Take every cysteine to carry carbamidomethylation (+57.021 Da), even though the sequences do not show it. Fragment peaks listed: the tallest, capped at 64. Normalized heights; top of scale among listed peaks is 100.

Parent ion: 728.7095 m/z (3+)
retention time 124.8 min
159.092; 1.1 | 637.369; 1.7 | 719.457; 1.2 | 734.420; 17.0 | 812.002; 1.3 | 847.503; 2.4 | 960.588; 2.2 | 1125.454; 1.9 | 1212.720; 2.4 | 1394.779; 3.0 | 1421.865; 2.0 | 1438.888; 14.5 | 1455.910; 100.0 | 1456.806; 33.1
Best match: MSWLFESEDVLLPSVYLR [highly likely]
Elemental formula: C102H154N22O29S | Calculated monoisotopic mass: 2183.0973 Da | Precursor mass error: +4.3 ppm | Matched intensity: 14% | Cleavages seen: 5 of 17 | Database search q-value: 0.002 | Neutral mass: 2183.107 Da | Order taken from the database: M1-D9, S14-R18
Fragment matches:
immonium W 159.09
y5+ 637.37
y6+ 734.42
y7+ 847.50
y8+ 960.59
b9+ 1125.45

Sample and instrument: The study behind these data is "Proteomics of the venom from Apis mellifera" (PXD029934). The biological material was derived from Apis mellifera. Conditions of this sample: material: crude venom. Enzyme used for proteolysis: trypsin. Data acquired on Q Exactive HF-X.